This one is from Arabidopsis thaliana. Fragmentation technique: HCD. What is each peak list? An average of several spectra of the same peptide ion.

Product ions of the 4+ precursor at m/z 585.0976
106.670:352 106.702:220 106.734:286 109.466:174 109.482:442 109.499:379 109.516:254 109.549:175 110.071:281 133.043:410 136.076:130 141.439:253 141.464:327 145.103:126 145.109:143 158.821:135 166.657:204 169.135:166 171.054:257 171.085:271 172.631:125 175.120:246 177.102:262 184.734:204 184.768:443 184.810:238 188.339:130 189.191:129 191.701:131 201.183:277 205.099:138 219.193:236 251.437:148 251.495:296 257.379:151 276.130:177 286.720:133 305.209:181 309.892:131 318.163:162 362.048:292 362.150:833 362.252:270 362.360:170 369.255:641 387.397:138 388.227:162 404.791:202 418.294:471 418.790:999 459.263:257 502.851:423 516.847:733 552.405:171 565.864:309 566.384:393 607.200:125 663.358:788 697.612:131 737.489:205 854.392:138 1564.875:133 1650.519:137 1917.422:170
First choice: (itraq8)-K(itraq8)VPVVVGNC(cam)IGFAVNR, very strong
Calculated mass: 2336.3612 Da; Cleavages seen: 8 of 15; Order not fixed by the main ion series: P3-V4, V6-I10, G11-F12, V14-N15
Matched peaks:
106.670 352 ?
106.702 220 ?
106.734 286 ?
109.466 174 ?
109.482 442 ?
109.499 379 ?
109.516 254 ?
109.549 175 ?
110.071 281 ?
133.043 410 immonium C(cam)
136.076 130 ?
141.439 253 ?
141.464 327 ?
145.103 126 ?
145.109 143 ?
158.821 135 ?
166.657 204 ?
169.135 166 ?
171.054 257 ?
171.085 271 ?
172.631 125 ?
175.120 246 y1
177.102 262 ?
184.734 204 ?
184.768 443 ?
184.810 238 ?
188.339 130 ?
189.191 129 ?
191.701 131 ?
201.183 277 ?
205.099 138 ?
219.193 236 ?
251.437 148 ?
251.495 296 ?
257.379 151 ?
276.130 177 GFA internal
286.720 133 ?
305.209 181 whole tag
309.892 131 ?
318.163 162 ?
362.048 292 ?
362.150 833 ?
362.252 270 ?
362.360 170 ?
369.255 641 b1^2
387.397 138 ?
388.227 162 y3
404.791 202 ?
418.294 471 ?
418.790 999 b2^2
459.263 257 y4
502.851 423 ?
516.847 733 b4^2
552.405 171 ?
565.864 309 ?
566.384 393 b5^2
607.200 125 ?
663.358 788 y6
697.612 131 ?
737.489 205 ?
854.392 138 ?
1564.875 133 ?
1650.519 137 ?
1917.422 170 ?